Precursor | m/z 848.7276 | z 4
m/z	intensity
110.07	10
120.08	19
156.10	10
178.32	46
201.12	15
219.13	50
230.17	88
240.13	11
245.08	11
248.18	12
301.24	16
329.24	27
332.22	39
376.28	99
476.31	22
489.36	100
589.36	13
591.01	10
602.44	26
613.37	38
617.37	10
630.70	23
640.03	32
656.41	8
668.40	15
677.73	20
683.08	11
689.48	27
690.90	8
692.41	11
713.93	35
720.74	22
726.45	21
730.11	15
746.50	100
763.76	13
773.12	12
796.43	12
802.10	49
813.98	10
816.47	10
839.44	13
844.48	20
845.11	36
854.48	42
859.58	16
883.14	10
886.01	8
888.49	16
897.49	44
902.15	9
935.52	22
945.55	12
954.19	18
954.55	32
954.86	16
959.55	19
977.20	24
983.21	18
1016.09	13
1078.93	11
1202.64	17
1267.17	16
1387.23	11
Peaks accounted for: y2 (489.36), y5 (746.50), y1 (376.28), tag ion (230.17), b16+++ (802.10), b3 (613.37), b17+++ (845.11), b8++ (713.93), b6 (954.55), b12+++ (640.03), y4 (689.48), b1 (329.24), y3 (602.44), b2 (476.31), b14+++ (720.74), b4 (726.45), parent-NH3++++ (844.48), b13+++ (677.73), imm. F (120.08), b12++ (959.55), b16++ (1202.64), a1 (301.24), y6 (859.58), b17++ (1267.17), internal SI (201.12), b13++ (1016.09), b15+++ (763.76), b20-NH3++ (1387.23), internal ED (245.08), imm. H (110.07), b11+++ (591.01), b9++ (813.98), b11++ (886.01), b7++ (656.41)
Sequence: (tmt)-VFHILDK(tmt)DK(lac)SGFIEEDELGSILK(tmt), 75%
Precursor neutral mass: 3390.881 Da

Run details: Organism: Mus musculus. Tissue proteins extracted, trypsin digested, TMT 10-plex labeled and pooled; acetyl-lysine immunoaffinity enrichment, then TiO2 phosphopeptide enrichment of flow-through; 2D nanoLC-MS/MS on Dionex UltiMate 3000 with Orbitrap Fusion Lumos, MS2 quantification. Conditions of this sample: strain: C57BL/6J; material: quadriceps muscle; extract: TiO2 phosphopeptide enrichment (acetyl-lysine flow-through); sex: female; mixed groups: young, aged, aged + Corylin, pooled reference. Cleavage enzyme: trypsin. Recorded on Orbitrap Fusion Lumos.